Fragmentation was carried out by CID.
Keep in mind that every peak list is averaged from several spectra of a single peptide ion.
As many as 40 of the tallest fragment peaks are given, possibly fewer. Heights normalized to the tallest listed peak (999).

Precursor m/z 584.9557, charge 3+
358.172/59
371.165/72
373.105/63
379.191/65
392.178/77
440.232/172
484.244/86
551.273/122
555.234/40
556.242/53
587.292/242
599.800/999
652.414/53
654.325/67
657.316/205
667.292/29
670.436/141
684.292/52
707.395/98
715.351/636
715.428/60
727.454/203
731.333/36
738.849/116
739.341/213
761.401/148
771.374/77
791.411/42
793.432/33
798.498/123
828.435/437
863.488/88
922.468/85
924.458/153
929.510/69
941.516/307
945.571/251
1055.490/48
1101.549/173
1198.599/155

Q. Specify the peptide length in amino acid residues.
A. Length: 13 residues.

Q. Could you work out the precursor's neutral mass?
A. 1751.845 Da, from (m/z − 1.00728) × 3.

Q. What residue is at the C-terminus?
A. Residue: arginine (R).

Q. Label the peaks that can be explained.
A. 440.232 -> y3; 587.292 -> y4; 715.351 -> y5; 358.172 -> y5 2+; 828.435 -> y6; 941.516 -> y7; 1101.549 -> y8; 551.273 -> y8 2+; 1198.599 -> y9; 599.800 -> y9 2+; 657.316 -> y10 2+; 738.849 -> y11 2+; 555.234 -> b4; 371.165 -> int(PC[+57.0215]L); 373.105 -> int(DPC[+57.0215]); 392.178 -> int(LYD); 484.244 -> int(PC[+57.0215]LL)

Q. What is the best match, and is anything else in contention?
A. YLYDPC[+57.0215]LLQFHQR
Estimated confidence: 99%
Alternatives: none in contention